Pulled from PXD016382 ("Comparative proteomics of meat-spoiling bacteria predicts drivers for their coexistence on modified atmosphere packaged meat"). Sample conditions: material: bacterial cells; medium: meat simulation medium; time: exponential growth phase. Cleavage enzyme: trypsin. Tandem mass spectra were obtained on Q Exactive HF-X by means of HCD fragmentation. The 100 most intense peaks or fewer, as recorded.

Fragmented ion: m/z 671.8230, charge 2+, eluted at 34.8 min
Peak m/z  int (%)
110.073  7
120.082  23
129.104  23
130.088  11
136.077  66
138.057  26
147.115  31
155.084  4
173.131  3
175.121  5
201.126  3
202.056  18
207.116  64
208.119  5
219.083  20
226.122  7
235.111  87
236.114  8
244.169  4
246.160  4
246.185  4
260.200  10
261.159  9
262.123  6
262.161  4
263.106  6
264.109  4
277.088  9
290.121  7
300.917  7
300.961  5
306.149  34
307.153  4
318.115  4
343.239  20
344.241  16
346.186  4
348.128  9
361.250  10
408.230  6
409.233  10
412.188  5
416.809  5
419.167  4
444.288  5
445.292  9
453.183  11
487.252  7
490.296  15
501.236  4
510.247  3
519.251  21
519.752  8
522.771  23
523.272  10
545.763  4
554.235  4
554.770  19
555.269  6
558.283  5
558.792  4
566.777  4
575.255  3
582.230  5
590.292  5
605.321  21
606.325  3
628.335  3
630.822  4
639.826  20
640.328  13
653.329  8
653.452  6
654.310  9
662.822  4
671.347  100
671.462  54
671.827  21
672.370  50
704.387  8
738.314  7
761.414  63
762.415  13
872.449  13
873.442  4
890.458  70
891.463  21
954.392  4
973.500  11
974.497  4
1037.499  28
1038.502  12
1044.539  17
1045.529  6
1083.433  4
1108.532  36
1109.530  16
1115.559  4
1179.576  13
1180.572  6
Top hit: YAAM[+15.9949]EGVDETIK
Confidence in the match: almost certain
Mods: oxidation on M4
Calculated monoisotopic mass: 1341.6122 Da
Matched intensity: 65%
Backbone bonds with an ion: 11 of 11
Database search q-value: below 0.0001
Neutral mass: 1341.631 Da
Order taken from the database: none
Assigned peaks:
235.11,b2
890.46,y8
136.08,imm(Y)
207.12,a2
761.41,y7
1108.53,y10
306.15,b3
147.12,y1
1037.50,y9
522.77,y10-64(2+)
129.10,y1-18
605.32,y5
891.46,y8 isotope
519.25,y9(2+)
219.08,AM[+15.9949] internal
639.83,parent-64(2+)
343.24,y3-18
554.77,y10(2+)
1044.54,y10-64
1109.53,y10 isotope
490.30,y4
640.33,parent-64(2+) isotope
762.42,y7 isotope
872.45,y8-18
1179.58,y11
1038.50,y9 isotope
130.09,y1-17
453.18,b4
973.50,y9-64
523.27,y10-64(2+) isotope
361.25,y3
260.20,y2
277.09,M[+15.9949]E internal
348.13,AM[+15.9949]E internal
704.39,y6
236.11,b2 isotope
519.75,y9(2+) isotope
290.12,AAM[+15.9949] internal
487.25,y9-64(2+)
555.27,y10(2+) isotope
1180.57,y11 isotope
582.23,b5
208.12,a2 isotope
590.29,y11(2+)
545.76,y10-18(2+)
554.24,a5
307.15,b3 isotope
419.17,AAM[+15.9949]E internal
662.82,parent-18(2+)
974.50,y9-64 isotope
606.33,y5 isotope
575.26,b6-64
510.25,y9-18(2+)